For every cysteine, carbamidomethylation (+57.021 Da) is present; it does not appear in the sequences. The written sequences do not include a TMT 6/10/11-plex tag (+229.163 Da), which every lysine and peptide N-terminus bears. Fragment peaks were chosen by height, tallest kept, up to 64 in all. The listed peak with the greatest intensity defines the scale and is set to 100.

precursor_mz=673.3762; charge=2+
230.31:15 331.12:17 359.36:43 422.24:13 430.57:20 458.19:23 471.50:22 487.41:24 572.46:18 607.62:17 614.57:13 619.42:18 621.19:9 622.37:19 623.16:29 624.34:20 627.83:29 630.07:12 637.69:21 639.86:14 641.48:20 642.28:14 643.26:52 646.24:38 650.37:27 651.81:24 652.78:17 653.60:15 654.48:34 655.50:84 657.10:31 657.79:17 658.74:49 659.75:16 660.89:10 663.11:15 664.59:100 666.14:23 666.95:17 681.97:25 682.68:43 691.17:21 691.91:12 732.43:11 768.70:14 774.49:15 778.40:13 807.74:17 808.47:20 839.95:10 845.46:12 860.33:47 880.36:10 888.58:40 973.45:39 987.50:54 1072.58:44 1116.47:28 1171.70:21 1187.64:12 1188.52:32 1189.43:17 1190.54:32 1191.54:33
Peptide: EVNCQIVVR
Chance of being right: 99%
Calculated monoisotopic mass: 1344.7387 Da; Intensity explained: 30%; Cleavages seen: 8 of 8; From protein: Mitochondrial nuclease (NUC1, P08466)
Peaks accounted for:
m/z 331.12: a1+
m/z 359.36: b1+
m/z 458.19: b2+
m/z 572.46: b3+
m/z 614.57: y5+
m/z 664.59: prec-H2O++
m/z 732.43: b4+
m/z 774.49: y6+
m/z 860.33: b5+
m/z 888.58: y7+
m/z 973.45: b6+
m/z 987.50: y8+
m/z 1072.58: b7+
m/z 1171.70: b8+

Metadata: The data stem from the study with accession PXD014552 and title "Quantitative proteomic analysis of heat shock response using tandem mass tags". The biological source of the sample is Saccharomyces cerevisiae. Fragment m/z values are accurate only to about 0.5.